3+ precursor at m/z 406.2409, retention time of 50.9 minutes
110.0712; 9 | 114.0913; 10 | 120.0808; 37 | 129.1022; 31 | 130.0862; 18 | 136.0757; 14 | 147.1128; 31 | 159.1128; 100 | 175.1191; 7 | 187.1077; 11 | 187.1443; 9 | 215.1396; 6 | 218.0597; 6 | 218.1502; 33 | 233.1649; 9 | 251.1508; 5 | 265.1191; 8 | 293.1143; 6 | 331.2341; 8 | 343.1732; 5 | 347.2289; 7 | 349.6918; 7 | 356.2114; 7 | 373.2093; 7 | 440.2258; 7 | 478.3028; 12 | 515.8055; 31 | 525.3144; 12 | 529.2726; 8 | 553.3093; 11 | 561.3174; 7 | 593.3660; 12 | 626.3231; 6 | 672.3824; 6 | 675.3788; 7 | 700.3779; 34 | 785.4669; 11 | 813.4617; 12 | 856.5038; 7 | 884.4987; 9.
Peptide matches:
* SVGREPIFIAK: secure
Modifications: none; Theoretical neutral mass: 1215.6976 Da; Bonds covered: 7 of 10; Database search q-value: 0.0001; Order not shown by the fragments: S1-V2, G3-E5
Fragment matches:
110.0712; 9 (none) | 114.0913; 10 (none) | 120.0808; 37 (immonium F) | 129.1022; 31 (y1-H2O) | 130.0862; 18 (y1-NH3) | 136.0757; 14 (none) | 147.1128; 31 (y1) | 159.1128; 100 (a2) | 175.1191; 7 (none) | 187.1077; 11 (b2) | 187.1443; 9 (none) | 215.1396; 6 (none) | 218.0597; 6 (none) | 218.1502; 33 (y2) | 233.1649; 9 (none) | 251.1508; 5 (none) | 265.1191; 8 (none) | 293.1143; 6 (none) | 331.2341; 8 (y3) | 343.1732; 5 (internal GRE) | 347.2289; 7 (none) | 349.6918; 7 (none) | 356.2114; 7 (none) | 373.2093; 7 (none) | 440.2258; 7 (internal GREP) | 478.3028; 12 (y4) | 515.8055; 31 (y9^2+) | 525.3144; 12 (none) | 529.2726; 8 (b5) | 553.3093; 11 (none) | 561.3174; 7 (none) | 593.3660; 12 (none) | 626.3231; 6 (b6) | 672.3824; 6 (none) | 675.3788; 7 (none) | 700.3779; 34 (none) | 785.4669; 11 (none) | 813.4617; 12 (none) | 856.5038; 7 (none) | 884.4987; 9 (none).

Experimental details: The digesting enzyme was trypsin. Fragment spectra were generated by HCD and measured on Orbitrap Exploris 480.